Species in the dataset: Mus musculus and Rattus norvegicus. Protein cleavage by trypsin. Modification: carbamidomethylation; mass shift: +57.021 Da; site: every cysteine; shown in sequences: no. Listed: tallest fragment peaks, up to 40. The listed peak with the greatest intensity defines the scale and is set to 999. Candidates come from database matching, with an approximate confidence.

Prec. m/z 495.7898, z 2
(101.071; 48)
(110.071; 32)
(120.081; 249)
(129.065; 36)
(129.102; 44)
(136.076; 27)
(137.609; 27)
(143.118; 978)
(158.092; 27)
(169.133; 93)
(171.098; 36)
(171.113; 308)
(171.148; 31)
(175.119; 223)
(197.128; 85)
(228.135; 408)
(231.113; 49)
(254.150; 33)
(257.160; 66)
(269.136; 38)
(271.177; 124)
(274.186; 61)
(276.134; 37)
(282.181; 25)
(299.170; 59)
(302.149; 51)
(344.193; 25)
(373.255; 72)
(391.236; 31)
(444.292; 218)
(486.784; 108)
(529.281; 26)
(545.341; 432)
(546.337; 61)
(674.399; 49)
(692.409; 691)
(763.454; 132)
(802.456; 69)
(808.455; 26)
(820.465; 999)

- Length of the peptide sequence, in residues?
  Length: 10 residues.

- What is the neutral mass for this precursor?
  It comes to 989.565 Da, via (m/z − 1.00728) × 2.

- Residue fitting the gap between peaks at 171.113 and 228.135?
  Delta = 57.022; match: glycine (G) (residue mass 57.021).

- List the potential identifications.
  GLGAFTAVVR 0.99

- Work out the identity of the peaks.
  y1 175.119, y2 274.186, y3 373.255, y4 444.292, y5 545.341, y6 692.409, y7 763.454, y8 820.465, b2 171.113, b3 228.135, b4 299.170, y1-NH3 158.092, y2-NH3 257.160, y6-H2O 674.399, y8-H2O 802.456, b6-H2O 529.281, a2 143.118, a4 271.177, p-H2O 2+ 486.784, GA-CO internal 101.071, GA internal 129.065, GAF internal 276.134, imm(F) 120.081

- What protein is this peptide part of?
  Receptor-type tyrosine-protein phosphatase S (Ptprs, B0V2N1, Mus musculus), residues 588 to 597; number of other genes with the same peptide: 4.